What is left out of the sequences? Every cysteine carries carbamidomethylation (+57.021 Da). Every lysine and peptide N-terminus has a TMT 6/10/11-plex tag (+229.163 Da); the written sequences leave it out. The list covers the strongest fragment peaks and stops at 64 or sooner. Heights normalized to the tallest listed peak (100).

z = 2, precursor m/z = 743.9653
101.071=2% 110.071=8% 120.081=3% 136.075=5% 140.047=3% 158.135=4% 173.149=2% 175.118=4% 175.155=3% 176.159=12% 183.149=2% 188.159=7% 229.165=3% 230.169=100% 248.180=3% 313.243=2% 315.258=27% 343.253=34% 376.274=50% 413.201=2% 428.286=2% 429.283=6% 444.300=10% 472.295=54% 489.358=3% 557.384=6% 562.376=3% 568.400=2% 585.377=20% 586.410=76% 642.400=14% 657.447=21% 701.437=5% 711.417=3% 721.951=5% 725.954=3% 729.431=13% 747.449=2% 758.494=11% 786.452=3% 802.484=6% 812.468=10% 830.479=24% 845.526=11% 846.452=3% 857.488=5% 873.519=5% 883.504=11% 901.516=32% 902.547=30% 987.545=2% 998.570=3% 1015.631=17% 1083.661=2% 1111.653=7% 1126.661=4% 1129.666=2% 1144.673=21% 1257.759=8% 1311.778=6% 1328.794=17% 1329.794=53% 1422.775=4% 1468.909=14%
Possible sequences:
1) IELGSTAPLK [almost certain]
Modifications: only the fixed ones
Elemental formula: C62[13C]8H121N13[15N]2O19
Precursor mass error: -0.8 ppm
Backbone bonds with an ion: 9 of 9
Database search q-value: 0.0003
Protein: BIG2 domain-containing protein (NEMVEDRAFT_v1g243793, A7S9N9)
Position in protein: 655-664
Observed mass: 1485.916 Da
Order not shown by the fragments: none
Matched peaks:
y1 376.274
y2 489.358
y3 586.410
y4 657.447
y5 758.494
y6 845.526
y7 902.547
y8 1015.631
y9 1144.673
b1 343.253
b2 472.295
b3 585.377
b4 642.400
b5 729.431
b6 830.479
b7 901.516
b8 998.570
b9 1111.653
y3-H2O 568.400
y9-H2O 1126.661
b5-H2O 711.417
b6-H2O 812.468
b7-H2O 883.504
a1 315.258
a2 444.300
a3 557.384
a5 701.437
a6 802.484
a7 873.519
a9 1083.661
whole tag 230.169

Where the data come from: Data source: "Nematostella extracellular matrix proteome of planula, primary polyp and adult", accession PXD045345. Taxonomy: Nematostella vectensis. The sample: material: decellularized mesoglea (extracellular matrix). Cleavage enzyme: trypsin. Tandem mass spectra were obtained on Q Exactive.